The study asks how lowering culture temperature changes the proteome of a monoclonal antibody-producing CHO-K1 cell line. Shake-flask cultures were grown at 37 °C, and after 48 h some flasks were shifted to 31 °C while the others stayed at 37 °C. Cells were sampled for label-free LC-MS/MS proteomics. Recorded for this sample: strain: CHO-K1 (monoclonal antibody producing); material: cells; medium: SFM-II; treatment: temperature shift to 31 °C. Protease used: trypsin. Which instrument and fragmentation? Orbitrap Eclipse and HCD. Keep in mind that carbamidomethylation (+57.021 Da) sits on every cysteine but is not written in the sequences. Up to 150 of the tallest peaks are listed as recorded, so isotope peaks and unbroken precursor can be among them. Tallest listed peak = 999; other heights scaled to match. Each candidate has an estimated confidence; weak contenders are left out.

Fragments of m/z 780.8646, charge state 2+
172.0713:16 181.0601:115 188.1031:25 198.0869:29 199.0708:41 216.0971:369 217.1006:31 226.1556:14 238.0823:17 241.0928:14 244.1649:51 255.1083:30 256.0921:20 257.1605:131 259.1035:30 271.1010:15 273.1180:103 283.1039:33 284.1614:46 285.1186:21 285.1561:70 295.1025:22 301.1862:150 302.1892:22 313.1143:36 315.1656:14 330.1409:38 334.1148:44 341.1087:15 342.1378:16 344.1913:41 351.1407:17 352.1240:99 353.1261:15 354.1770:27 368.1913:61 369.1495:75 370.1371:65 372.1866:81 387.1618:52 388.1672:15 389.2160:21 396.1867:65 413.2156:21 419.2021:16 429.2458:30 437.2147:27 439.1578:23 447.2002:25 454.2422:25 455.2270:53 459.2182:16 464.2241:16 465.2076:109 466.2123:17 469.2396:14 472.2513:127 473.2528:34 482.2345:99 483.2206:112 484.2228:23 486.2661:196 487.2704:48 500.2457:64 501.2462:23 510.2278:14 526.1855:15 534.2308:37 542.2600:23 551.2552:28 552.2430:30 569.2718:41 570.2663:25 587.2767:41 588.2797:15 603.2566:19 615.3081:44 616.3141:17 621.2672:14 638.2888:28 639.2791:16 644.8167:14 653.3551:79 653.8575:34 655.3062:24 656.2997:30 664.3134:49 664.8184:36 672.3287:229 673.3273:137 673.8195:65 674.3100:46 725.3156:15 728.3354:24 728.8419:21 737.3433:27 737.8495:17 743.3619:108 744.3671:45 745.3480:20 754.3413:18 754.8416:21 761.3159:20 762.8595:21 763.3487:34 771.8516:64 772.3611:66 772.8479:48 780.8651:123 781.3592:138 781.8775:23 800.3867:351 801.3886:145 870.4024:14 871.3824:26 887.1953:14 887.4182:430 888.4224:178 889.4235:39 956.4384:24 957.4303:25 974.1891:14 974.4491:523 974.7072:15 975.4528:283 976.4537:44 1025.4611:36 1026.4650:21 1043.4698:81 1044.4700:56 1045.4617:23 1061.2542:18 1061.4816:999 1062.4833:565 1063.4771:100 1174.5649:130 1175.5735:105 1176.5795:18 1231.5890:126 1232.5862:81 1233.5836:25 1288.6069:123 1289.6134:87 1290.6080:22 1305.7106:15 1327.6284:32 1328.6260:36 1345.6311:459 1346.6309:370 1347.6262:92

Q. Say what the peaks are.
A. 244.16 [y2+] | 301.19 [y3+] | 429.25 [y4+] | 486.27 [y5+] | 615.31 [y6+] | 672.33 [y7+] | 743.36 [y8+] | 800.39 [y9+] | 887.42 [y10+] | 974.45 [y11+] | 1061.48 [y12+] | 1174.56 [y13+] | 1231.59 [y14+] | 1288.61 [y15+] | 1345.63 [y16+] | 737.34 [y17++] | 216.10 [b2+] | 273.12 [b3+] | 330.14 [b4+] | 387.16 [b5+] | 500.25 [b6+] | 587.28 [b7+] | 674.31 [b8+] | 226.16 [y2-H2O+] | 284.16 [y3-NH3+] | 469.24 [y5-NH3+] | 655.31 [y7-NH3+] | 956.44 [y11-H2O+] | 957.43 [y11-NH3+] | 1043.47 [y12-H2O+] | 1327.63 [y16-H2O+] | 664.31 [y16-H2O++] | 728.34 [y17-H2O++] | 198.09 [b2-H2O+] | 199.07 [b2-NH3+] | 255.11 [b3-H2O+] | 256.09 [b3-NH3+] | 313.11 [b4-NH3+] | 369.15 [b5-H2O+] | 370.14 [b5-NH3+] | 482.23 [b6-H2O+] | 483.22 [b6-NH3+] | 569.27 [b7-H2O+] | 656.30 [b8-H2O+] | 871.38 [b11-H2O+] | 188.10 [a2+] | 472.25 [a6+] | 771.85 [prec-H2O++] | 780.87 [prec++] | 172.07 [int. GGG] | 285.16 [int. GGGL] | 315.17 [int. GGLS] | 217.10 [b2+ M+1] | 302.19 [y3+ M+1] | 388.17 [b5+ M+1] | 473.25 [a6+ M+1] | 484.22 [b6-NH3+ M+1] | 487.27 [y5+ M+1] | 501.25 [b6+ M+1] | 588.28 [b7+ M+1] | 616.31 [y6+ M+1] | 664.82 [y16-H2O++ M+1] | 673.33 [y7+ M+1] | 728.84 [y17-H2O++ M+1] | 737.85 [y17++ M+1] | 744.37 [y8+ M+1] | 801.39 [y9+ M+1] | 888.42 [y10+ M+1] | 889.42 [y10+ M+2] | 975.45 [y11+ M+1] | 976.45 [y11+ M+2] | 1044.47 [y12-H2O+ M+1] | 1062.48 [y12+ M+1] | 1175.57 [y13+ M+1] | 1176.58 [y13+ M+2] | 1232.59 [y14+ M+1] | 1233.58 [y14+ M+2] | 1289.61 [y15+ M+1] | 1290.61 [y15+ M+2] | 1328.63 [y16-H2O+ M+1] | 1346.63 [y16+ M+1] | 1347.63 [y16+ M+2]

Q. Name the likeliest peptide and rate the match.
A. SQGGGLSSSGAGEGQGPK (very strong, 99%)

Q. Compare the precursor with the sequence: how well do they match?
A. Theory gives m/z 780.8661; the error is then -1.9 ppm.